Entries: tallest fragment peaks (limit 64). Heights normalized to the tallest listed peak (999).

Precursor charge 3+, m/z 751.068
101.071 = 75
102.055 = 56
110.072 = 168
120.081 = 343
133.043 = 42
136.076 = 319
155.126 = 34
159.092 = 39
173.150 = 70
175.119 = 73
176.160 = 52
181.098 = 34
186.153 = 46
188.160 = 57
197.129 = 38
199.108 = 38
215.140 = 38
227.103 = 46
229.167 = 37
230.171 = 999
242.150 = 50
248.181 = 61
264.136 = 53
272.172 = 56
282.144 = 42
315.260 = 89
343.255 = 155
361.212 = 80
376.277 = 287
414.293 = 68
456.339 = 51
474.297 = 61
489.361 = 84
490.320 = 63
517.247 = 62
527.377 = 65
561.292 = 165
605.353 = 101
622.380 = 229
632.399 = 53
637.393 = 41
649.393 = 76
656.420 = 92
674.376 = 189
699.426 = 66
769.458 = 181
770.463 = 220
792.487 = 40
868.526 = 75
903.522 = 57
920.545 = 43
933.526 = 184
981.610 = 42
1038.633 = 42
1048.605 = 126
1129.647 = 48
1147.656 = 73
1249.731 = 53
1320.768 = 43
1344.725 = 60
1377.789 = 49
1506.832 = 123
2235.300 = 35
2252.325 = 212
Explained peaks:
m/z 101.07: Q immonium
m/z 102.06: E immonium
m/z 133.04: C(cam) immonium
m/z 230.17: cleaved tag
m/z 376.28: y1
m/z 489.36: y2
m/z 561.29: b3
m/z 649.39: y3
m/z 674.38: b4
Top hit: (tmt)-AMEIPTTIQC(cam)DLC(cam)LK(tmt)
P(correct): 0.90
Mods: a TMT 6/10/11-plex tag on the N-terminus, carbamidomethylation on C10, carbamidomethylation on C13 and a TMT 6/10/11-plex tag on K15 | Formula: C91[13C]8H169N21[15N]2O29S3 | Monoisotopic mass: 2250.1828 Da | Explained intensity: 30% | Backbone bonds with an ion: 5 of 14 | Stretches of unproven order: A1-E3, P5-L12

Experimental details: The material is from Homo sapiens. Sample details: strain: iPSC line with NKX2-1 GFP and SFTPC tdTomato reporters; material: iPSC-derived alveolar epithelial type 2 cells; genotype: doxycycline-inducible KRAS G12D in AAVS1; extract: whole proteome; tmt mix: doxycycline vs vehicle. The digest was prepared with trypsin. MS instrument: Q Exactive HF-X. These are deconvoluted peaks, so an ion of higher charge, the precursor included, can appear at its 1+ m/z.